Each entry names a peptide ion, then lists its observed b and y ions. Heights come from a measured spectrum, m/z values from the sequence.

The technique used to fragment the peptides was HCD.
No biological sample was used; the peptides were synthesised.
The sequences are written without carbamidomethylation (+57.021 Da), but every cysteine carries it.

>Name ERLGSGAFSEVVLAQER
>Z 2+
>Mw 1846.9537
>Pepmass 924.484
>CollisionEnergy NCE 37
Mass & Rel. Int. & annotation \\
175.119 & 1.00 & y1 \\
1034.490 & 0.48 & b10 \\
859.963 & 0.42 & y16++ \\
1030.553 & 0.37 & y9 \\
1133.559 & 0.34 & b11 \\
1449.733 & 0.31 & y14 \\
286.151 & 0.29 & b2 \\
616.341 & 0.28 & y5 \\
1177.621 & 0.27 & y10 \\
503.257 & 0.27 & y4 \\
1232.627 & 0.26 & b12 \\
814.478 & 0.25 & y7 \\
1562.817 & 0.21 & y15 \\
715.410 & 0.19 & y6 \\
1305.680 & 0.17 & y12 \\
943.521 & 0.14 & y8 \\
1416.748 & 0.12 & b14 \\
1345.711 & 0.11 & b13 \\
517.749 & 0.11 & b10++ \\
818.416 & 0.11 & b8 \\
1392.712 & 0.11 & y13 \\
432.220 & 0.10 & y3 \\
1673.849 & 0.10 & b16 \\
567.283 & 0.10 & b11++ \\
1248.658 & 0.09 & y11 \\
304.162 & 0.09 & y2 \\
1544.807 & 0.08 & b15 \\
905.448 & 0.07 & b9 \\
600.310 & 0.07 & b6 \\
543.289 & 0.07 & b5 \\
671.347 & 0.06 & b7 \\
616.817 & 0.04 & b12++ \\

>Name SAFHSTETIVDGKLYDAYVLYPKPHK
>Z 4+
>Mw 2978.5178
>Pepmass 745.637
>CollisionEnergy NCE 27
Mass & Rel. Int. & annotation \\
606.372 & 1.00 & y5 \\
769.436 & 0.46 & y6 \\
882.520 & 0.45 & y7 \\
892.134 & 0.42 & y23+++ \\
669.363 & 0.41 & y17+++ \\
381.224 & 0.38 & y3 \\
999.976 & 0.37 & b18++ \\
918.444 & 0.35 & b17++ \\
1049.510 & 0.27 & b19++ \\
1073.526 & 0.23 & b10 \\
147.113 & 0.22 & y1 \\
974.458 & 0.19 & b9 \\
861.374 & 0.19 & b8 \\
1188.553 & 0.18 & b11 \\
954.007 & 0.15 & y16++ \\
747.393 & 0.13 & y12++ \\
882.926 & 0.12 & b16++ \\
760.326 & 0.10 & b7 \\
803.935 & 0.10 & y13++ \\
743.880 & 0.10 & b14++ \\
385.221 & 0.09 & y6++ \\
303.690 & 0.09 & y5++ \\
981.588 & 0.09 & y8 \\
443.204 & 0.08 & b4 \\
1003.541 & 0.07 & y17++ \\
896.493 & 0.07 & y15++ \\
825.412 & 0.07 & b15++ \\
597.998 & 0.07 & y15+++ \\
491.298 & 0.07 & y8++ \\
487.733 & 0.06 & b9++ \\
1106.052 & 0.06 & b20++ \\
159.076 & 0.06 & b2 \\
1245.575 & 0.06 & b12 \\
382.222 & 0.06 & y9+++ \\
509.319 & 0.05 & y4 \\
441.763 & 0.05 & y7++ \\
530.236 & 0.04 & b5 \\
636.340 & 0.04 & y16+++ \\
191.116 & 0.02 & y3++ \\

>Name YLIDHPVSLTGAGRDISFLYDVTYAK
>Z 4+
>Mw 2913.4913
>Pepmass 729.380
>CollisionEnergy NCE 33
Mass & Rel. Int. & annotation \\
859.420 & 1.00 & y7 \\
696.356 & 0.84 & y6 \\
972.504 & 0.71 & y8 \\
482.261 & 0.66 & y4 \\
277.155 & 0.65 & b2 \\
581.329 & 0.61 & y5 \\
898.471 & 0.60 & b17++ \\
381.213 & 0.59 & y3 \\
972.005 & 0.59 & b18++ \\
642.325 & 0.54 & b5 \\
218.150 & 0.53 & y2 \\
1137.094 & 0.49 & y21++ \\
888.452 & 0.42 & y16++ \\
147.113 & 0.36 & y1 \\
938.976 & 0.35 & y17++ \\
798.412 & 0.25 & b15++ \\
925.478 & 0.24 & b8 \\
1028.547 & 0.18 & b19++ \\
1039.034 & 0.17 & y19++ \\
758.399 & 0.16 & y21+++ \\
838.446 & 0.13 & b7 \\
880.122 & 0.11 & y24+++ \\
917.817 & 0.11 & y25+++ \\
1038.562 & 0.11 & b9 \\
804.085 & 0.10 & y22+++ \\
1088.568 & 0.10 & y20++ \\
854.954 & 0.10 & b16++ \\
859.941 & 0.09 & y15++ \\
845.436 & 0.08 & b23+++ \\
739.377 & 0.08 & b6 \\
430.213 & 0.08 & y7++ \\
1206.604 & 0.07 & y10 \\
505.266 & 0.07 & b4 \\
463.243 & 0.07 & b8++ \\
660.348 & 0.07 & y11++ \\
842.427 & 0.07 & y23+++ \\
1167.592 & 0.06 & b21++ \\
1119.572 & 0.05 & y9 \\
995.518 & 0.05 & y18++ \\
824.422 & 0.04 & y14++ \\
1205.624 & 0.04 & y22++ \\
1319.679 & 0.03 & y24++ \\
1319.688 & 0.03 & y11 \\
570.305 & 0.03 & b16+++ \\
1267.650 & 0.03 & b23++ \\
1267.668 & 0.03 & b12 \\
370.192 & 0.03 & b6++ \\
1595.818 & 0.03 & b15 \\

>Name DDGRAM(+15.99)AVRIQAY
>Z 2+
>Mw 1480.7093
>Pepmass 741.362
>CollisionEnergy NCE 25
Mass & Rel. Int. & annotation \\
626.335 & 1.00 & y11++ \\
683.848 & 0.38 & y12++ \\
650.825 & 0.06 & b12++ \\
650.362 & 0.03 & y5 \\
182.081 & 0.02 & y1 \\
444.184 & 0.02 & b4 \\
253.118 & 0.02 & y2 \\
832.362 & 0.02 & b8 \\
749.430 & 0.02 & y6 \\
820.468 & 0.01 & y7 \\
1038.540 & 0.01 & y9 \\
551.277 & 0.01 & b10++ \\
494.735 & 0.01 & b9++ \\
615.306 & 0.01 & b11++ \\
967.503 & 0.01 & y8 \\